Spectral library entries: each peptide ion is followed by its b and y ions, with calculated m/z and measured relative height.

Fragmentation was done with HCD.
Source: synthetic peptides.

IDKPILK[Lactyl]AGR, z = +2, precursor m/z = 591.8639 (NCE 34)
(175.119 7%) [y(1)]
(229.118 3%) [b(2)]
(232.140 1%) [y(2)]
(303.178 3%) [y(3)]
(357.213 1%) [b(3)]
(365.235 1%) [y(6)++]
(413.761 11%) [y(7)++]
(454.266 1%) [b(4)]
(477.808 12%) [y(8)++]
(503.294 7%) [y(4)]
(535.322 2%) [y(9)++]
(567.350 1%) [b(5)]
(616.378 12%) [y(5)]
(729.462 9%) [y(6)]
(826.515 100%) [y(7)]
(954.609 4%) [y(8)]
(1069.636 3%) [y(9)]

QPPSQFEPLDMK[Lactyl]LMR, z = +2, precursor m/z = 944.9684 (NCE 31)
(175.119 18%) [y(1)]
(226.119 4%) [b(2)]
(323.171 1%) [b(3)]
(410.203 3%) [b(4)]
(419.243 10%) [y(3)]
(538.286 3%) [y(8)++]
(619.360 5%) [y(4)]
(685.330 1%) [b(6)]
(740.370 1%) [y(11)++]
(750.400 33%) [y(5)]
(792.392 1%) [b(13)++]
(832.413 7%) [y(13)++]
(865.427 9%) [y(6)]
(880.939 15%) [y(14)++]
(978.511 3%) [y(7)]
(1024.510 1%) [b(9)]
(1075.564 100%) [y(8)]
(1204.606 34%) [y(9)]
(1270.577 1%) [b(11)]
(1351.675 37%) [y(10)]
(1479.733 3%) [y(11)]
(1566.766 3%) [y(12)]
(1663.818 29%) [y(13)]

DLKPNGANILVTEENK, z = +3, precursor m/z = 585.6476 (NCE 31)
(131.081 18%) [y(2)++]
(147.113 29%) [y(1)]
(229.118 17%) [b(2)]
(260.124 6%) [y(4)++]
(261.156 23%) [y(2)]
(348.687 2%) [b(7)++]
(357.213 4%) [b(3)]
(360.182 7%) [y(6)++]
(390.198 23%) [y(3)]
(405.709 15%) [b(8)++]
(462.251 31%) [b(9)++]
(519.241 7%) [y(4)]
(594.317 5%) [y(11)++]
(620.289 64%) [y(5)]
(625.330 7%) [b(6)]
(683.372 2%) [b(13)++]
(696.367 14%) [b(7)]
(719.357 79%) [y(6)]
(810.410 100%) [b(8)]
(820.454 2%) [y(15)++]
(832.441 57%) [y(7)]
(923.495 36%) [b(9)]
(945.525 2%) [y(8)]
(1036.579 9%) [b(10)]
(1059.568 1%) [y(9)]

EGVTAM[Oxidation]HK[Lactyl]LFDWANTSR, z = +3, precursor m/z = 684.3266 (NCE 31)
(175.119 59%) [y(1)]
(182.103 1%) [y(3)++]
(187.071 67%) [b(2)]
(262.151 18%) [y(2)]
(286.140 20%) [b(3)]
(363.199 15%) [y(3)]
(367.683 4%) [y(6)++]
(387.187 15%) [b(4)]
(458.225 1%) [b(5)]
(471.721 3%) [b(8)++]
(477.242 76%) [y(4)]
(548.279 100%) [y(5)]
(655.330 7%) [y(10)++]
(723.860 6%) [y(11)++]
(734.358 87%) [y(6)]
(787.869 3%) [b(13)++]
(797.378 12%) [y(12)++]
(832.896 19%) [y(13)++]
(849.385 80%) [y(7)]
(883.420 24%) [y(14)++]
(932.954 5%) [y(15)++]
(961.465 8%) [y(16)++]
(996.453 57%) [y(8)]
(1055.519 2%) [b(9)]
(1109.537 13%) [y(9)]
(1202.587 1%) [b(10)]
(1309.654 3%) [y(10)]
(1317.614 3%) [b(11)]
(1446.712 3%) [y(11)]